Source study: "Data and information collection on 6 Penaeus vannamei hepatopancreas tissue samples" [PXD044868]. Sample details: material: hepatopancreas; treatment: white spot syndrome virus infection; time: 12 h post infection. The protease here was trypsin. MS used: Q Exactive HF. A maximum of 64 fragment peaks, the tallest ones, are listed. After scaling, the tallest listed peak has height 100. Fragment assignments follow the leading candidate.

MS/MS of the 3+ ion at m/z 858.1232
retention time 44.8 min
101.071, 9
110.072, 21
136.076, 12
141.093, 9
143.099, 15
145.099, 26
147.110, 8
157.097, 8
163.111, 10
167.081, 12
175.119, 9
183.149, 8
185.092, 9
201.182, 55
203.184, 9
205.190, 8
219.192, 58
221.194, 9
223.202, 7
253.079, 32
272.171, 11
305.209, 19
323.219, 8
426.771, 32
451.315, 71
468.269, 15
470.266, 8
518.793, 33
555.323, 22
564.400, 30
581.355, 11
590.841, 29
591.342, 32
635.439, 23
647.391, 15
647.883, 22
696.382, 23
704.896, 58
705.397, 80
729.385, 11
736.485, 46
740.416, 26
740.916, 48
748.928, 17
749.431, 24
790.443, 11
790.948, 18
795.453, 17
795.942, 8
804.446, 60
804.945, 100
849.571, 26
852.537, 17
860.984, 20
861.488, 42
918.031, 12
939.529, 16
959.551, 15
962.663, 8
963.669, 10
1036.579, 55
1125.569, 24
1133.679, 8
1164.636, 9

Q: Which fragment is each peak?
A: y1 (175.119), y2 (272.171), y6 (729.385), y8 (939.529), y8++ (470.266), y9 (1036.579), y9++ (518.793), y10 (1164.636), b1 (468.269), b2 (581.355), b3 (696.382), b4 (795.453), b7 (1125.569), imm. Q (101.071), imm. Y (136.076)

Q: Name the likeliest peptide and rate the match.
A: [iTRAQ8plex]-YIDVTNDPSVQPPISEQIPR (very strong, 99%)